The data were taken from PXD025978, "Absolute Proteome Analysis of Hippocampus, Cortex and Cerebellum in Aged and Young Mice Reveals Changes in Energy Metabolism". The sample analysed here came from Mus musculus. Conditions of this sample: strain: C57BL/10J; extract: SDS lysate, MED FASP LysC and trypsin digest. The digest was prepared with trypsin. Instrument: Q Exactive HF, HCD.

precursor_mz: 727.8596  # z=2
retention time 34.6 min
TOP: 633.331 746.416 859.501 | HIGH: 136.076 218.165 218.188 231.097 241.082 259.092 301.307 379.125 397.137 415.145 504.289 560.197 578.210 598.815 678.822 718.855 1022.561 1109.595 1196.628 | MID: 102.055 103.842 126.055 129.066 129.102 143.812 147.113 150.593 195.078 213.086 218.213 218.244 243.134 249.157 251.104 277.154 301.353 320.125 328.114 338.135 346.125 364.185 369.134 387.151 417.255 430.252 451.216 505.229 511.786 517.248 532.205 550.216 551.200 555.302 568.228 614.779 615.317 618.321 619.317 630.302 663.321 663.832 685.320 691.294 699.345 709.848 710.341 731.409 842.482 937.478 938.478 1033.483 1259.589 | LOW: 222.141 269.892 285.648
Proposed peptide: EESSYLLESNRK
Conf.: 99%
Alternative assignments: none close
PTMs: none | Calculated mass: 1453.7049 Da | Bond coverage: 9 of 11 | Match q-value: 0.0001 | Organism: Mus musculus | Observed mass: 1453.705 Da | Residues whose order the peaks leave open: N10-R11
Peak identities: 102.055 a1 | 129.102 y1-18 | 136.076 imm Y | 147.113 y1 | 231.097 a2 | 241.082 b2-18 | 243.134 internal-LE | 249.157 internal-YL-28 | 251.104 internal-SY | 259.092 b2 | 277.154 internal-YL | 320.125 internal-SSY-18 | 328.114 b3-18 | 338.135 internal-SSY | 346.125 b3 | 364.185 internal-SYL | 415.145 b4-18 | 417.255 y3 | 430.252 y7^2 | 451.216 internal-SSYL | 504.289 y4 | 511.786 y8^2 | 555.302 y9^2 | 578.210 b5-18 | 598.815 y10^2 | 615.317 y5-18 | 633.331 y5 | 691.294 b6-18 | 718.855 parent-18^2 | 746.416 y6 | 859.501 y7 | 1022.561 y8 | 1109.595 y9 | 1196.628 y10